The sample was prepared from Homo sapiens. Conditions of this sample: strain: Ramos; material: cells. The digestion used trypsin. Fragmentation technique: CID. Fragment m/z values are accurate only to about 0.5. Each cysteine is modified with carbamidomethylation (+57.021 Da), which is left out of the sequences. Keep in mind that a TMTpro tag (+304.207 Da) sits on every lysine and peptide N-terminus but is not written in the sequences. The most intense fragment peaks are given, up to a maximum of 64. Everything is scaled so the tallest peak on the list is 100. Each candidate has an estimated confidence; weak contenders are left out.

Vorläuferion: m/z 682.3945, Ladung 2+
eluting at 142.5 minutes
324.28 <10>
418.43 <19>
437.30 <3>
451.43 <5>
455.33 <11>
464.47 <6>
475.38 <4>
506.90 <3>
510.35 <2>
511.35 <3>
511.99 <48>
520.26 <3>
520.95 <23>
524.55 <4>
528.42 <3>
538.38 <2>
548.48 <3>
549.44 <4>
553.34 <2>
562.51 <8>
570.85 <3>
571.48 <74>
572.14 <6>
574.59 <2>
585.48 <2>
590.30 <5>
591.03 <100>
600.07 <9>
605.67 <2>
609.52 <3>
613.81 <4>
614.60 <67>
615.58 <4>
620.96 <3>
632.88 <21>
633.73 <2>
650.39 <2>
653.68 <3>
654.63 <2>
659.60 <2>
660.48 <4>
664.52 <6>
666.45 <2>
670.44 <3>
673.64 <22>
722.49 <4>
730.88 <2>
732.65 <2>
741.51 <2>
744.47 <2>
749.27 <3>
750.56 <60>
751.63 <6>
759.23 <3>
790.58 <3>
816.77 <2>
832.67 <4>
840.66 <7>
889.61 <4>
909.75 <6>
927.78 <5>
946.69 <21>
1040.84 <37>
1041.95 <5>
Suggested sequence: LPVPESITGF (confidence 99%)
Elemental formula: C58[13C]7H103N11[15N]2O18 | Calculated monoisotopic mass: 1362.7720 Da | Matched intensity: 39% | Bond coverage: 5 of 9 | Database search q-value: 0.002 | Residues the ladder does not order: P2-V3, P4-E5, T8-F10
What each peak is: y3 at 324.28, b1 at 418.43, y5 at 524.55, b3 at 614.60, b3 isotope at 615.58, parent-H2O++ at 673.64, y7 at 750.56, y7 isotope at 751.63, b5 at 840.66, b6-H2O at 909.75, b6 at 927.78, y9 at 946.69, b7 at 1040.84, b7 isotope at 1041.95